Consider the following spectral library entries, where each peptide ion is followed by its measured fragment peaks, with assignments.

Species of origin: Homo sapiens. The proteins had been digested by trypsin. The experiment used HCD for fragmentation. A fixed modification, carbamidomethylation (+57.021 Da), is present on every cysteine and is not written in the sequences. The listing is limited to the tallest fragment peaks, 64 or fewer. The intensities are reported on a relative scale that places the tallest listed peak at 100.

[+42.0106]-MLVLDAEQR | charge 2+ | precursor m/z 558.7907
129.103 2
146.064 3 a1+
158.093 1 y1-NH3+
174.059 5 b1+
175.120 7 y1+
185.165 16 LV-CO internal
213.160 8 LV internal
229.119 1 LD internal
259.148 1 a2+
269.125 1
286.152 4 y2-NH3+
287.143 61 b2+
289.140 2
303.179 18 y2+
328.189 1 VLD internal
358.217 4 a3+
386.212 16 b3+
432.222 5 y3+
486.233 2 y4-NH3+
503.259 37 y4+
600.273 1 y5-H2O+
601.259 3 y5-NH3+
618.286 53 y5+
713.360 2 y6-H2O+
714.348 3 y6-NH3+
731.370 100 y6+
813.418 1 y7-NH3+
830.439 35 y7+
943.523 7 y8+
Confidence: 99%

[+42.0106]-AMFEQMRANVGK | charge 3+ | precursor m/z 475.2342
101.072 6 immonium Q
102.056 4 immonium E
104.054 87 immonium M
106.049 4
114.056 11 b1+
120.081 63 immonium F
129.103 36 y1-H2O+
130.087 25 y1-NH3+
133.087 4
136.076 9
141.103 4
147.113 39 y1+
157.134 15
173.093 3
173.129 12
183.114 5
185.129 12
186.124 13 y2-H2O+
187.108 4 y2-NH3+
200.140 22
201.124 7
204.135 30 y2+
206.100 6
219.113 4
228.135 4
233.165 7
245.096 8 b2+
249.125 10 FE-CO internal
251.122 27 MF-CO internal
260.198 6
261.160 4
277.119 7 FE internal
279.118 5 MF internal
303.203 7 y3+
314.196 4
388.217 4 y7++
421.550 6
432.282 4
443.240 3
443.736 4 y8-NH3++
452.247 12 y8++
507.763 12 y9-H2O++
508.258 6 y9-NH3++
516.768 43 y9++
545.372 5
572.292 5
581.791 6 y10-NH3++
590.302 100 y10++
616.402 4
644.384 5 y6+
655.823 18 y11++
722.449 11
723.442 4
763.474 11
775.422 10 y7+
834.516 6
877.397 8
886.435 7
903.487 9 y8+
904.470 6
948.470 6
976.476 5
1032.524 4 y9+
1033.506 10
Confidence: 99%